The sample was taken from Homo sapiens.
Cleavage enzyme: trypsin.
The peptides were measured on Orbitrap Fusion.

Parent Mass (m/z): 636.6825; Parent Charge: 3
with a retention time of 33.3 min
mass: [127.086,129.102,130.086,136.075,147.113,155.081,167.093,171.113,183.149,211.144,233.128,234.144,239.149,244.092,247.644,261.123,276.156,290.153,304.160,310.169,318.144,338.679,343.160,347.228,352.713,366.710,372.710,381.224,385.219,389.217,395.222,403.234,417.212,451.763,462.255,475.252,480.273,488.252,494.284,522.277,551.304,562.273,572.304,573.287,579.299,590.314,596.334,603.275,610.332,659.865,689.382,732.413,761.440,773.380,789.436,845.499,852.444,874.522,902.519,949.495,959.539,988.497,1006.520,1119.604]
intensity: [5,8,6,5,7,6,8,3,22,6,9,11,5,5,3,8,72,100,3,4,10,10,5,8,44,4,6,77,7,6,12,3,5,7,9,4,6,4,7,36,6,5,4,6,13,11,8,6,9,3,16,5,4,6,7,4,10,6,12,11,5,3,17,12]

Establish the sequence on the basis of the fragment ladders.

Precursor neutral mass is 1907.026 Da (m/z 636.6825, charge state 3+).

With water plus a proton (19.018) as the starting point, the y ladder from the C-terminus reads:
y1 147.113: +128.095 = K
y2 234.144: +87.031 = S
y3 347.228: +113.084 = L/I
y4 462.255: +115.027 = D
y5 590.314: +128.059 = Q
y6 689.382: +99.068 = V
y7 852.444: +163.062 = Y
y8 949.495: +97.051 = P
y9 1006.520: +57.025 = G
y10 1119.604: +113.084 = L/I
Taking the last y ion from MH+ leaves 788.43 = an unread stretch

b series, N-terminal residue first, counted from a proton (1.007):
b? 385.219: +384.212 = an unread stretch
b? 579.299: +194.080 = H(+57.02)
b? 789.436: +210.137 = maybe L/I + P; order not shown
b? 902.519: +113.083 = L/I
b? 959.539: +57.020 = G

Reading, N- to C-terminus: [384.212 Da]H[Carbamidomethyl][210.137 Da]LGPYVQDLSK (unresolved stretches are given as masses). L is written for L/I.

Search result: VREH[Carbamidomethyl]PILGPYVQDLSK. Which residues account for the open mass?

The gap of 384.212 is VRE, calculated 384.212.
The gap of 210.137 is PI, calculated 210.137.
The peptide's calculated mass is 1907.026 Da.

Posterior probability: 0.85
Explained peaks: GP-CO internal at 127.086, y1-H2O at 129.102, y1-NH3 at 130.086, Y immonium at 136.075, y1 at 147.113, GP internal at 155.081, LG internal at 171.113, PI-CO internal at 183.149, PI internal at 211.144, PY-CO internal at 233.128, y2 at 234.144, b2-NH3 at 239.149, QD internal at 244.092, PY internal at 261.123, b4++ at 290.153, GPY internal at 318.144, b5++ at 338.679, VQD internal at 343.160, y3 at 347.228, b3 at 385.219, b6++ at 395.222, GPYV internal at 417.212, b7++ at 451.763, y4 at 462.255, y8++ at 475.252, b8++ at 480.273, PYVQ internal at 488.252, y10-H2O++ at 551.304, b4-NH3 at 562.273, y5-H2O at 572.304, y5-NH3 at 573.287, b4 at 579.299, y5 at 590.314, PYVQD internal at 603.275, b10++ at 610.332, b11++ at 659.865, y6 at 689.382, a6 at 761.440, b6 at 789.436, y7 at 852.444, a7 at 874.522, b7 at 902.519, y8 at 949.495, b8 at 959.539, y9 at 1006.520, y10 at 1119.604